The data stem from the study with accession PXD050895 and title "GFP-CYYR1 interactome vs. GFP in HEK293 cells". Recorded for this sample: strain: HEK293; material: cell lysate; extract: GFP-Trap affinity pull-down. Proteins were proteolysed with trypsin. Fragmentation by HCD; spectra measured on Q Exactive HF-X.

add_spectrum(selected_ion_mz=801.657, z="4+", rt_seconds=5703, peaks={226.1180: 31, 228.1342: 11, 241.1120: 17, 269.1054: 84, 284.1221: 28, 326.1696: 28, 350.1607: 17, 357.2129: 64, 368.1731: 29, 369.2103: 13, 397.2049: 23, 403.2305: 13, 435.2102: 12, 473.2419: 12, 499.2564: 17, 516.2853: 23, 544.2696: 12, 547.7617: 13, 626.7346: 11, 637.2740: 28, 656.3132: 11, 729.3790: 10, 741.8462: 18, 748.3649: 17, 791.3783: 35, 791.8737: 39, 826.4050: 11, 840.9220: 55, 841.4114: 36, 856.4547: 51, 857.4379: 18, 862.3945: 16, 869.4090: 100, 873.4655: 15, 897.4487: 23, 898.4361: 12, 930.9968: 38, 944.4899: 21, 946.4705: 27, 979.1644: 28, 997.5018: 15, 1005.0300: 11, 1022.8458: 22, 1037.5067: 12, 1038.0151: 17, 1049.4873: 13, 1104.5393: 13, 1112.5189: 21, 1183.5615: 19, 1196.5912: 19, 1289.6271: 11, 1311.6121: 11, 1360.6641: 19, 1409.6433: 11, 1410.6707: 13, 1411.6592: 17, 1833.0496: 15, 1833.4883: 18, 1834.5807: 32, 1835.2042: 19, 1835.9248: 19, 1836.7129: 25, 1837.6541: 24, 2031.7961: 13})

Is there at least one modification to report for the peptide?
None.

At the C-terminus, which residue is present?
That is arginine (R).

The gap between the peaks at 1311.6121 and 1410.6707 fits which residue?
Gap: 99.0586 | Match: valine (V) | Residue mass: 99.0684

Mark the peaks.
- 869.4090: y7
- 435.2102: y7++
- 997.5018: y8
- 499.2564: y8++
- 1112.5189: y9
- 1183.5615: y10
- 1311.6121: y11
- 656.3132: y11++
- 1410.6707: y12
- 856.4547: y21+++
- 979.1644: y25+++
- 1022.8458: y26+++
- 269.1054: b2
- 368.1731: b3
- 637.2740: b6
- 741.8462: b12++
- 791.3783: b13++
- 840.9220: b14++
- 897.4487: b15++
- 547.7617: y9-H2O++
- 350.1607: b3-H2O
- 1038.0151: b18-NH3++
- 241.1120: a2
- 228.1342: internal VQ
- 791.8737: b13++ M+1

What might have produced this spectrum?
HMVGPDWRQLFDVVIVQADKPSFFTDR [99%]

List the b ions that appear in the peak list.
b2, b3, b6, b12, b13, b14 and b15.